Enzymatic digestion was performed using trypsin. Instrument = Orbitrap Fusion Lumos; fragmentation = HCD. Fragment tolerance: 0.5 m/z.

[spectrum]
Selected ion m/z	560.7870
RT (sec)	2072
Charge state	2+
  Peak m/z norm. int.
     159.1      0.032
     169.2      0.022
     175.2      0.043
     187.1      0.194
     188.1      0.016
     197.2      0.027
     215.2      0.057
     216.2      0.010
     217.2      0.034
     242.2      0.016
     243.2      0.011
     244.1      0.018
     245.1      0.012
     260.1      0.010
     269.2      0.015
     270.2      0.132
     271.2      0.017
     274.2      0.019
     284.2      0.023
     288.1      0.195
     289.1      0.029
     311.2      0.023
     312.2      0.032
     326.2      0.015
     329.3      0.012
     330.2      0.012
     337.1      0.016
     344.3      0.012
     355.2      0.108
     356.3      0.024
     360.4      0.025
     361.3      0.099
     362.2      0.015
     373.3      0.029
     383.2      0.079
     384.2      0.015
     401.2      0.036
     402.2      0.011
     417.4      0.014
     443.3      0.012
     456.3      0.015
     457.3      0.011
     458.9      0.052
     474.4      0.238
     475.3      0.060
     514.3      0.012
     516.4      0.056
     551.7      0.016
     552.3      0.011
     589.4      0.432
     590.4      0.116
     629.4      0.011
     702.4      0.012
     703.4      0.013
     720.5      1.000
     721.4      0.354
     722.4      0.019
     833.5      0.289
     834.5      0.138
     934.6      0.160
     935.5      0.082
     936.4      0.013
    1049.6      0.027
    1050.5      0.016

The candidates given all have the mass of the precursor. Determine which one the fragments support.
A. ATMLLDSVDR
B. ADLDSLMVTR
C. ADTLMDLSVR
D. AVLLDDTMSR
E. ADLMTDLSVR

C, namely ADTLMDLSVR.

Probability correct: 99%
What each peak is: y1 = 175.2, y3 = 361.3, y4 = 474.4, y5 = 589.4, y6 = 720.5, y7 = 833.5, y8 = 934.6, y9 = 1049.6, b2 = 187.1, b3 = 288.1, b4 = 401.2, y8-H2O(2+) = 458.9, y9-H2O(2+) = 516.4, b2-H2O = 169.2, b3-H2O = 270.2, b4-H2O = 383.2, a2 = 159.1, a4 = 373.3, y3 isotope = 362.2, b4-H2O isotope = 384.2, b4 isotope = 402.2, y4 isotope = 475.3, y5 isotope = 590.4, y6 isotope = 721.4, y7 isotope = 834.5, y8 isotope = 935.5, y9 isotope = 1050.5